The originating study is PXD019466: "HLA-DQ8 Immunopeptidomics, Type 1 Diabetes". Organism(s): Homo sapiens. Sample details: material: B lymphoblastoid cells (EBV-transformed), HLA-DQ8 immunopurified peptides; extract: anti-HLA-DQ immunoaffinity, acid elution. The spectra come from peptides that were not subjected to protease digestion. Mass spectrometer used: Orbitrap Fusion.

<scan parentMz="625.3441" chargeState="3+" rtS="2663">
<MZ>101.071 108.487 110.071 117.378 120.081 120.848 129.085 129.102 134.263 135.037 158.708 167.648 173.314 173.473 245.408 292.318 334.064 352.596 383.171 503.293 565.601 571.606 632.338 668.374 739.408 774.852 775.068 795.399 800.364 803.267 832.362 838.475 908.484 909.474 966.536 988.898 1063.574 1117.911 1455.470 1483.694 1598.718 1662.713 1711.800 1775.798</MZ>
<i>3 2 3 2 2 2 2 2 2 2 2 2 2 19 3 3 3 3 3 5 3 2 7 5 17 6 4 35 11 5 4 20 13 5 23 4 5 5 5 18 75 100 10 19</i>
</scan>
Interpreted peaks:
* 101.07 = imm Q
* 129.10 = y1-H2O
* 503.29 = y4
* 632.34 = y5
* 668.37 = b6
* 739.41 = b7
* 795.40 = y6
* 838.48 = b8
* 908.48 = y7
* 966.54 = b9
Peptide call: APTRELAVQIYEEARK [90%]
Modifications: none
Precursor mass error: +2.5 ppm
Intensity explained: 28%
Measured neutral mass: 1873.010 Da
Order taken from the database: A1-L6, E13-K16